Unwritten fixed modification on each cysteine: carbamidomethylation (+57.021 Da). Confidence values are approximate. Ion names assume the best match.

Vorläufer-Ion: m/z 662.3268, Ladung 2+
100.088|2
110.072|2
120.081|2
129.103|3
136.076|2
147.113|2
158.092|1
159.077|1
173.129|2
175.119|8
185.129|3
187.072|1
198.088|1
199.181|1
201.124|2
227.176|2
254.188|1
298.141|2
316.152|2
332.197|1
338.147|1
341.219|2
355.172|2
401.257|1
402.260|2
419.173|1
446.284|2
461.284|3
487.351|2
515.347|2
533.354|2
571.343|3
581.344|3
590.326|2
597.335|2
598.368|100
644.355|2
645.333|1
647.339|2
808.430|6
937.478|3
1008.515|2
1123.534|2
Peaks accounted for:
F immonium 120.081
y1-17 158.092
a2 173.129
y1 175.119
b2 201.124
b3-18 298.141
b3 316.152
y4 461.284
y5 590.326
y7 808.430
y8 937.478
y9 1008.515
y10 1123.534
Leading candidate: LSDAEFAEASKR
Confidence: almost certain, 99%
Other contenders: -
Monoisotopic mass: 1322.6466 Da | Error: -5.7 ppm | Explained intensity: 19% | Bond coverage: 7 of 11 | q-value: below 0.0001 | Protein match: Uncharacterized protein (NCU01555, Q1K4Y1) | Protein positions: 177-188 | Neutral mass: 1322.639 Da

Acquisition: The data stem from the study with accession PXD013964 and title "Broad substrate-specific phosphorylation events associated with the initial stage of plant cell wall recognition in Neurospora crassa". organism=Neurospora crassa. Conditions of this sample: strain: FGSC 2489; genotype: wild type; medium: Vogel's salts, pre-grown on 2% sucrose; treatment: D-galacturonic acid + L-rhamnose; dose: 1 mM each; time: 2 minute. Proteolytic enzyme: trypsin. Acquired on Q Exactive.